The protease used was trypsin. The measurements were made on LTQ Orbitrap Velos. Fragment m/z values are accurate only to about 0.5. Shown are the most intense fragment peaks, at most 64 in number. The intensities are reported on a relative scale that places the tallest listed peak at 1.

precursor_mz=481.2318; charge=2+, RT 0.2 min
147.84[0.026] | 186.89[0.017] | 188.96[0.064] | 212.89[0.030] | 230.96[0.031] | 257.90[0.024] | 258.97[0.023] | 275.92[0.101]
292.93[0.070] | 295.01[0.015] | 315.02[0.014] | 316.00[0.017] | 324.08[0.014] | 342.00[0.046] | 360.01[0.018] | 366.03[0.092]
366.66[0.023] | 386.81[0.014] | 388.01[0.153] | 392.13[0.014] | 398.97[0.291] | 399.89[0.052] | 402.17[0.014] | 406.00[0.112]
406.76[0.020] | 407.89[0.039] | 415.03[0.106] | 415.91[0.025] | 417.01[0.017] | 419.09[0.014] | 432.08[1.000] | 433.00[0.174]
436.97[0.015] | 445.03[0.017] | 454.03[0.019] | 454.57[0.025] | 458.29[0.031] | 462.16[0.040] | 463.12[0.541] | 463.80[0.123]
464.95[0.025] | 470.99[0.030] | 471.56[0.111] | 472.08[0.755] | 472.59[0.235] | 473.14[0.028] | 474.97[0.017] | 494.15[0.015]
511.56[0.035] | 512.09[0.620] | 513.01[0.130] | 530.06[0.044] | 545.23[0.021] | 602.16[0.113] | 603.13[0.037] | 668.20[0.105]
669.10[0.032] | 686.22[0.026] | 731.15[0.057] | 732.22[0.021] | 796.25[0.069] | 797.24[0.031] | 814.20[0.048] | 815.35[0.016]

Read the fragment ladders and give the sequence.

A neutral mass of 960.449 Da follows from the precursor at m/z 481.2318 with charge 2+.

Reading from the C-terminal end, the y series starts at water plus a proton (19.018):
y1 147.84: +128.82 = E
y2 275.92: +128.08 = K/Q
y3 432.08: +156.16 = R
y4 545.23: +113.15 = L/I
y5 602.16: +56.93 = G
y6 731.15: +128.99 = E
Subtract the last y ion from the whole peptide (MH+): 230.31 = a gap consistent with D + D, or E + T, or M + V

Reading from the N-terminal end, the b series starts at a proton (1.007):
b2 230.96: +229.95 = a gap consistent with D + D, or E + T, or M + V
b 530.06: +299.10 = a gap consistent with L/I + W
b 686.22: +156.16 = R
Step from the final b ion to the whole peptide (MH+ - H2O): 257.23 = a gap consistent with A + W, or E + K/Q, or R + T

So far the sequence reads [229.95 Da]EGLR(K/Q)E, with masses in place of the unread parts. Any L could be I.

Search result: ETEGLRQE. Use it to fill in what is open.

The gap of 229.95 is ET, calculated 230.090.
Calculated mass 960.451 Da; observed 960.449 Da.

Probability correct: 0.98
What each peak is:
147.84: y1
212.89: b2-H2O
230.96: b2
257.90: y2-H2O
275.92: y2
342.00: b3-H2O
366.03: y6++
398.97: b4-H2O
399.89: b4-H2O iso1
415.03: y3-NH3
415.91: y3-NH3 iso1
432.08: y3
433.00: y3 iso1
472.08: precursor-H2O++
512.09: b5-H2O
513.01: b5-H2O iso1
530.06: b5
545.23: y4
602.16: y5
603.13: y5 iso1
668.20: b6-H2O
686.22: b6
731.15: y6
732.22: y6 iso1
796.25: b7-H2O